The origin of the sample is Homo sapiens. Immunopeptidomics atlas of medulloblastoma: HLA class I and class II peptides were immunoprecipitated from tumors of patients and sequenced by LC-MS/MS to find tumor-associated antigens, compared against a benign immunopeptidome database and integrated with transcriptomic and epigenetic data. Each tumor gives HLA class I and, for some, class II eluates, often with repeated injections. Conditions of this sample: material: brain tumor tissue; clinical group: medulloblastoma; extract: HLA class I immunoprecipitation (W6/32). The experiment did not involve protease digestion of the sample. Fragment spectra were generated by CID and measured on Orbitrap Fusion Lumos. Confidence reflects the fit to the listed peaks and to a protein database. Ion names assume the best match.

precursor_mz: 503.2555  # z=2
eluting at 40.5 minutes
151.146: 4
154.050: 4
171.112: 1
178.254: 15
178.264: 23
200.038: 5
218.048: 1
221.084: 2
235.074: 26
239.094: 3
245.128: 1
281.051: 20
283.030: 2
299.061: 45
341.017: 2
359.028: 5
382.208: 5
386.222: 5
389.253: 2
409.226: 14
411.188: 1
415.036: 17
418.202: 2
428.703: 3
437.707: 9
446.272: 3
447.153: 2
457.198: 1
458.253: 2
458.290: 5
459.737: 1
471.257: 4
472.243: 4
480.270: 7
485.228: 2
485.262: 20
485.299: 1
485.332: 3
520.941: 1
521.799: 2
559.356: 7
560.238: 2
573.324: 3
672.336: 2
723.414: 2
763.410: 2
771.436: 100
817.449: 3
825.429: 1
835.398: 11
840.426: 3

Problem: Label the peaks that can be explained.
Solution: {"y4": 446.27, "y5 +I": 559.36, "y7 +PD": 771.44, "y7^2": 386.22, "y8^2 +M[+15.9949]": 459.74, "b2 +SM[+15.9949]": 235.07, "b4 +PD": 447.15, "b5 +I": 560.24, "b8^2 +RSA": 437.71, "b8-H2O^2": 428.70, "prec-CH4SO^2": 471.26}

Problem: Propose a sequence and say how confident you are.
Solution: SM[+15.9949]PDIRSAL
Reliability: near certain, 99%

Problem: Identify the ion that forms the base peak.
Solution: The peak at m/z 771.436 comes from y7, that is, the last 7 residues (PDIRSAL), charge 1+.

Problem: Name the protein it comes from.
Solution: Olfactomedin-like protein 2B (OLFML2B, Q68BL8), residues 221 to 229.